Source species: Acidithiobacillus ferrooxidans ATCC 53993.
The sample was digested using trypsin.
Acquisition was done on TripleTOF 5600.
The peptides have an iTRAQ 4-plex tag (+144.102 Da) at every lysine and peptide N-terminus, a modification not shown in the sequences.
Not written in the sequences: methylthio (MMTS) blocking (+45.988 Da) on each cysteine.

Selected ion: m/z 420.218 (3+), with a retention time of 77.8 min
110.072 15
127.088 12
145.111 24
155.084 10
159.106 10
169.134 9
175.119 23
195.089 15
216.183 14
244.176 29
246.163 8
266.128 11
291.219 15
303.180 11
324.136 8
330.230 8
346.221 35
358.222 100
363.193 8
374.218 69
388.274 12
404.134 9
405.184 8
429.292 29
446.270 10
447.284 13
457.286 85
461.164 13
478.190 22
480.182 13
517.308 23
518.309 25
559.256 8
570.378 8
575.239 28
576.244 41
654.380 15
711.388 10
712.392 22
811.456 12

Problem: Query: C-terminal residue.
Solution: Arginine, written R.

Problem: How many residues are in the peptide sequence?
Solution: It contains 10 residues.

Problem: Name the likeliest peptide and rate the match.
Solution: VNVINPGPCR
Confidence in the match: almost certain
Runners-up: none close

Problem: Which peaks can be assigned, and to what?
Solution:
- 175.119: y_1
- 478.190: y_4
- 575.239: y_5
- 244.176: b_1
- 358.222: b_2
- 457.286: b_3
- 570.378: b_4
- 461.164: y_4-NH3
- 216.183: a_1
- 330.230: a_2
- 429.292: a_3
Looks chimeric with: TGAPISVPVGHATLGR [z=4] - b_2 303.180, b_3 374.218, y_4 446.270, y_5 517.308, y_7 711.388